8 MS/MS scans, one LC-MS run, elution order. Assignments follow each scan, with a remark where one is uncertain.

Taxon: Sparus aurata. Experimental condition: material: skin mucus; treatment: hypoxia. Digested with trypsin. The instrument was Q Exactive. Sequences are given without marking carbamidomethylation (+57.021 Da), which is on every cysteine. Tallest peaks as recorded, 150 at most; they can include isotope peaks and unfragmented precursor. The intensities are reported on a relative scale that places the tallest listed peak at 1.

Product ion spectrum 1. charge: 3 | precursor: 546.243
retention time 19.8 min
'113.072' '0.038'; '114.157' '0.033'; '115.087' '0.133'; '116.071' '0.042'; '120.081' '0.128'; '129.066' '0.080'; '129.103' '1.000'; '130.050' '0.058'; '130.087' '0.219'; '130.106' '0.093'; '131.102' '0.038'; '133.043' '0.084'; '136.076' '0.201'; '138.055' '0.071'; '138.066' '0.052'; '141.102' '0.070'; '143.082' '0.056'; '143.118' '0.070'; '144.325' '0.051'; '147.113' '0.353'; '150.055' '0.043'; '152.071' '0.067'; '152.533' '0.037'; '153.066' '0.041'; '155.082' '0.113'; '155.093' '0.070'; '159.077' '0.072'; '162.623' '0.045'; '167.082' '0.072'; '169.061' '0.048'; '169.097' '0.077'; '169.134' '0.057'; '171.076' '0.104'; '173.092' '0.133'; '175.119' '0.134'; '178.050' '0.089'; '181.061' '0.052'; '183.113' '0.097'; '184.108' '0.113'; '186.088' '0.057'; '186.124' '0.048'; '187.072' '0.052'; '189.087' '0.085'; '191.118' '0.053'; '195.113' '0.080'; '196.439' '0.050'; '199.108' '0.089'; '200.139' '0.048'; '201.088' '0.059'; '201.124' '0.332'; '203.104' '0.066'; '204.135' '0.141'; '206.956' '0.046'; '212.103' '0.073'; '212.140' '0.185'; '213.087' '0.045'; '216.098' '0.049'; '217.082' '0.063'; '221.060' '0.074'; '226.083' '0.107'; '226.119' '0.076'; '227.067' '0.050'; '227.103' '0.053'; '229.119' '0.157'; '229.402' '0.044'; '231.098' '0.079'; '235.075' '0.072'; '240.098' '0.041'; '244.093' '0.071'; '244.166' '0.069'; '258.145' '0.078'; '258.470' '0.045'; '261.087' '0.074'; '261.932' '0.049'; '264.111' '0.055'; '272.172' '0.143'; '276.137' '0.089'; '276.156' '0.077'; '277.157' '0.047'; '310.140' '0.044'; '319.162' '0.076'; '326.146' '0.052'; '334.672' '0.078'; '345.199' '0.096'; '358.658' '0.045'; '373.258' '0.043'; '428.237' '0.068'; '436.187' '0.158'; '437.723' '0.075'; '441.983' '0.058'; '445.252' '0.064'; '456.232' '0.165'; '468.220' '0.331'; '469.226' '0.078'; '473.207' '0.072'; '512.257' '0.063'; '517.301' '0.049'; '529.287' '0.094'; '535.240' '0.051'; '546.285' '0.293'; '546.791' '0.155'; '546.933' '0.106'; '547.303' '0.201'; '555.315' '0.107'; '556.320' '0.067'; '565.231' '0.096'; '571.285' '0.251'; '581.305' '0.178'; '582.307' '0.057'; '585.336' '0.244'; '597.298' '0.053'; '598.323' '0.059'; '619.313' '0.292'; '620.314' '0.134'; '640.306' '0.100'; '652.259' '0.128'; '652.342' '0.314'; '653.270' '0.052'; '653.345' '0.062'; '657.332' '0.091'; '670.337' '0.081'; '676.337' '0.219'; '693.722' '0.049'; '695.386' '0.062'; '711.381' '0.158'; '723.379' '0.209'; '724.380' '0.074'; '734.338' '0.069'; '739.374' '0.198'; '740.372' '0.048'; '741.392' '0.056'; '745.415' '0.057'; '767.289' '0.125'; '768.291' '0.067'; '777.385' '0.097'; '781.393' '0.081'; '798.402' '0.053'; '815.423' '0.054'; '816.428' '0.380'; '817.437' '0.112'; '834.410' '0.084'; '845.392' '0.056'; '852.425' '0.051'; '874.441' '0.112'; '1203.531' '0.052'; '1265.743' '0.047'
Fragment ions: y1-H2O (129.103); y1-NH3 (130.087); y1-H2O iso1 (130.106); immonium C(cam) (133.043); y1 (147.113); a2 (173.092); b2 (201.088); y2-H2O (258.145); y2 (276.156); y3 (436.187); b4-H2O (468.220); b4-H2O iso1 (469.226); y4 (565.231); b5-H2O (581.305); b5-H2O iso1 (582.307); y5 (652.259); b6-H2O (652.342); b6-H2O iso1 (653.345); b7-H2O (723.379); b7-H2O iso1 (724.380); b7 (741.392); y6 (767.289); y6 iso1 (768.291); b8-H2O (852.425)
Proposed peptides: {"EAERLAAEDSECEK": "99%"}
Mods: only the fixed ones
Share of listed intensity explained: 27%
Organism: Sparus aurata

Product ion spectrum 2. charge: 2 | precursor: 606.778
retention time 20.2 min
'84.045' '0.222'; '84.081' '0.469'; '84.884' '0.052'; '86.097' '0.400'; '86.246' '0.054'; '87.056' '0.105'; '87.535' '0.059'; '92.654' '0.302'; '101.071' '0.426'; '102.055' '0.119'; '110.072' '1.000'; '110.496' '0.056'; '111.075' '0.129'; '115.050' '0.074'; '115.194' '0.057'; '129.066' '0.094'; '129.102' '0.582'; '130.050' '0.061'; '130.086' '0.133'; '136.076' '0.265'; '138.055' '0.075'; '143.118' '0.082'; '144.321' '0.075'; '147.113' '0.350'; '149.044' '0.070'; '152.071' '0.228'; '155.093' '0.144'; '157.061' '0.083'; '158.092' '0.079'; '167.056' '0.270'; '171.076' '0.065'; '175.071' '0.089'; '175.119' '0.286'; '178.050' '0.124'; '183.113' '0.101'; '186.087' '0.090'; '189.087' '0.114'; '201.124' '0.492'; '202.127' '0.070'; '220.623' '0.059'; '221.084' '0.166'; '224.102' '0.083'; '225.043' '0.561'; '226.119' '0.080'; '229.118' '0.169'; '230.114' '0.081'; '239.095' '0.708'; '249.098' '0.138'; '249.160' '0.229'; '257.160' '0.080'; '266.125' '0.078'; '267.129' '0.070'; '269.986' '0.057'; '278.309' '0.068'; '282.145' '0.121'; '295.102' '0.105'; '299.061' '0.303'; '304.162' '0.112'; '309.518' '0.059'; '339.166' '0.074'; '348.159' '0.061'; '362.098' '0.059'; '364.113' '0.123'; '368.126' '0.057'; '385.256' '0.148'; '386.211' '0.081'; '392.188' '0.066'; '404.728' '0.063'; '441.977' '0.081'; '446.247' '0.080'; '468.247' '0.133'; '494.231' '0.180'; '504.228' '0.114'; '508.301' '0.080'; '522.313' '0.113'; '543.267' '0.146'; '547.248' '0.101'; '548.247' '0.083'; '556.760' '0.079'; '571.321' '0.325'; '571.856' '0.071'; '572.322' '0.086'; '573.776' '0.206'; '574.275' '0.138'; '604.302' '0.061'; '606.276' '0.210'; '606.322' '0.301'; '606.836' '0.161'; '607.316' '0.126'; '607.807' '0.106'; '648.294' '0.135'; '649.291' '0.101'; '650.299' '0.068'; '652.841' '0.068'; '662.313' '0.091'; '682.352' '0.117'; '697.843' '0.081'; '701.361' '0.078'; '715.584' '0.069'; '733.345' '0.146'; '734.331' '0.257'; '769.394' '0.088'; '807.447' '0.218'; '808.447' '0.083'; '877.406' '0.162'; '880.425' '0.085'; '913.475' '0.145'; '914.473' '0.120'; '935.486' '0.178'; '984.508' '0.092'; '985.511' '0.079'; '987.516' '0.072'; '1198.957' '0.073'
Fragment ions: -
Proposed peptides: no peptide assigned

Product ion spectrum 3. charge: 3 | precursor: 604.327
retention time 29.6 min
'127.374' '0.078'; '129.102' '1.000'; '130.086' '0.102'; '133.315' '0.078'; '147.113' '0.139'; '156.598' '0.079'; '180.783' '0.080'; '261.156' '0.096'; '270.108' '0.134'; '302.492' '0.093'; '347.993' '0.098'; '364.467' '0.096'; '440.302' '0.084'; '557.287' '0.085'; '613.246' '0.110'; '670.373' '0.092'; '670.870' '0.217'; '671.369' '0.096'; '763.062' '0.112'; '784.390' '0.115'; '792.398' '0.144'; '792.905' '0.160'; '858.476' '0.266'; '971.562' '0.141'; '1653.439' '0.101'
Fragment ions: y1-H2O (129.102); y1-NH3 (130.086); y1 (147.113); y2 (261.156); PDG internal (270.108); y12^2+ (670.373); y14^2+ (792.398); y14^2+ iso1 (792.905); y7 (858.476); y8 (971.562)
Proposed peptides: {"VKEDPDGVIAQREINK": "90%"}
Mods: none
Share of listed intensity explained: 60%
Organism: Sparus aurata

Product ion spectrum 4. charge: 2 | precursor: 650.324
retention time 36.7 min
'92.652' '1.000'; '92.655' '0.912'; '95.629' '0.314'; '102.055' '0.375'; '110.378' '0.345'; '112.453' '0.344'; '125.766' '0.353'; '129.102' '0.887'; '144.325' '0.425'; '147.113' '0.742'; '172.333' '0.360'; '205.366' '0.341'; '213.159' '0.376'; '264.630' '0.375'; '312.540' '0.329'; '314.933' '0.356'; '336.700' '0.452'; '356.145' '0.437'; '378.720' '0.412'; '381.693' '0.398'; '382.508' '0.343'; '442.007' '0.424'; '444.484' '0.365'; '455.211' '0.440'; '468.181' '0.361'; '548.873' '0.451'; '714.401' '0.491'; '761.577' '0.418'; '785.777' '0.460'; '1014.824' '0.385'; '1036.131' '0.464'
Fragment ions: -
Proposed peptides: no confident match

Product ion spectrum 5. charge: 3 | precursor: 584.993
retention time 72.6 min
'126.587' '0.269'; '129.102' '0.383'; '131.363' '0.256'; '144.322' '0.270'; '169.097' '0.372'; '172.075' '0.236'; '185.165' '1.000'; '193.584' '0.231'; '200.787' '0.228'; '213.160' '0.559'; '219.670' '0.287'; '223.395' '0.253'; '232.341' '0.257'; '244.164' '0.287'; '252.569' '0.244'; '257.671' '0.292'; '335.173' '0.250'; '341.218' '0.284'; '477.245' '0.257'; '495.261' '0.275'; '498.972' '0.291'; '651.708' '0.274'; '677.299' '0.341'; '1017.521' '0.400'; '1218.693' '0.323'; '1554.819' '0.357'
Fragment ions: y1-H2O (129.102); y2 (244.164)
Proposed peptides: {"KASLHEAVIPKDYGPK": "45%", "something unlisted": "55%"}

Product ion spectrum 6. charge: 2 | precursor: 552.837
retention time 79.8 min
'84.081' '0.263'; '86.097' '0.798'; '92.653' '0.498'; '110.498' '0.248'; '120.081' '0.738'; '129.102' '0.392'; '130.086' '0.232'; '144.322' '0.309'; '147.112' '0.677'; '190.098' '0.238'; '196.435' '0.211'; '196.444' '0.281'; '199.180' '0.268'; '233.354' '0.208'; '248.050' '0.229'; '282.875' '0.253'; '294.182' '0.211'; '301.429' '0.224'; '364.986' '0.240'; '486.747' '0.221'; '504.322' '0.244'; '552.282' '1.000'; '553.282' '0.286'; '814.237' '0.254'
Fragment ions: -
Proposed peptides: not identified

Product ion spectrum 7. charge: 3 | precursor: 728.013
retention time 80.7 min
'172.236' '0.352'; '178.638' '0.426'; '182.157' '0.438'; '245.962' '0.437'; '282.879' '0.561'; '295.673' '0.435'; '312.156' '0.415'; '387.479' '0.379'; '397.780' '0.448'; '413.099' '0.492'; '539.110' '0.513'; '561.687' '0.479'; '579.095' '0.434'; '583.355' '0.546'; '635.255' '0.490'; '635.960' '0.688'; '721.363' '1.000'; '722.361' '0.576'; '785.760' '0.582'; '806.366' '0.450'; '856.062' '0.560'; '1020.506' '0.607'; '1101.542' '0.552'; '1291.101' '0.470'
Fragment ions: -
Proposed peptides: no peptide assigned

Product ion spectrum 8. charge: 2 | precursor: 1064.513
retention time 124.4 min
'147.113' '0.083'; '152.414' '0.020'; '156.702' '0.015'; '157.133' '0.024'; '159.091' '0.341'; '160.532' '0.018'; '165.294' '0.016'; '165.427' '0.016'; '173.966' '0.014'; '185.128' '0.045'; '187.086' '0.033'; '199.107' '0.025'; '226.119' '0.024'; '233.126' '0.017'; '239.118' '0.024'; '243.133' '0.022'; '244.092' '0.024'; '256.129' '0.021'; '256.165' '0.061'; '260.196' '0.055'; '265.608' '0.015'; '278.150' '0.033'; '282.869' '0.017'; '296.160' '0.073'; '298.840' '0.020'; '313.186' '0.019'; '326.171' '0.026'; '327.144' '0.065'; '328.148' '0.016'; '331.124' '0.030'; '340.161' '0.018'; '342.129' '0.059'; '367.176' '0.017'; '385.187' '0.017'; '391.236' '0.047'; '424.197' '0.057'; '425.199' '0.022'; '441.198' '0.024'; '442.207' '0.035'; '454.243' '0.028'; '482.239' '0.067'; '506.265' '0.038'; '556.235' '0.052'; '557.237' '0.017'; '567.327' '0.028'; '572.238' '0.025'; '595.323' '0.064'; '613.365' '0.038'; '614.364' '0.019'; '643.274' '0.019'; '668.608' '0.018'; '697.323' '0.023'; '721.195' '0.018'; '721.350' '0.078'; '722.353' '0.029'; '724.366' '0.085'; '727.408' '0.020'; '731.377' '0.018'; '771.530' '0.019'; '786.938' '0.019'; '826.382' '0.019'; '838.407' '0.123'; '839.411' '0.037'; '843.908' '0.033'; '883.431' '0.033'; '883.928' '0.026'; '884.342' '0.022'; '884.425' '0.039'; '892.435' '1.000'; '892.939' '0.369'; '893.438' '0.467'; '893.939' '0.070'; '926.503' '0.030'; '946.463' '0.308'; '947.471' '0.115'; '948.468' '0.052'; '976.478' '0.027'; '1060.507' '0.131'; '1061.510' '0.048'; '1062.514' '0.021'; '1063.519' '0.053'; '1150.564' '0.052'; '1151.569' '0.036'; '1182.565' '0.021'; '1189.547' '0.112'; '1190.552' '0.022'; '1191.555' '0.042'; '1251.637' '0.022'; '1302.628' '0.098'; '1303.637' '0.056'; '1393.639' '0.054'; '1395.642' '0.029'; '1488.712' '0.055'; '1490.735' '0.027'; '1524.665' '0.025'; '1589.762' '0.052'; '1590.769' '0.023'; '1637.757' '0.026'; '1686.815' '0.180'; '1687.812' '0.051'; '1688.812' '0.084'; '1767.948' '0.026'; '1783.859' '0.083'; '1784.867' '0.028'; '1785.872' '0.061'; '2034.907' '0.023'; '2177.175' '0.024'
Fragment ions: -
Proposed peptides: no confident match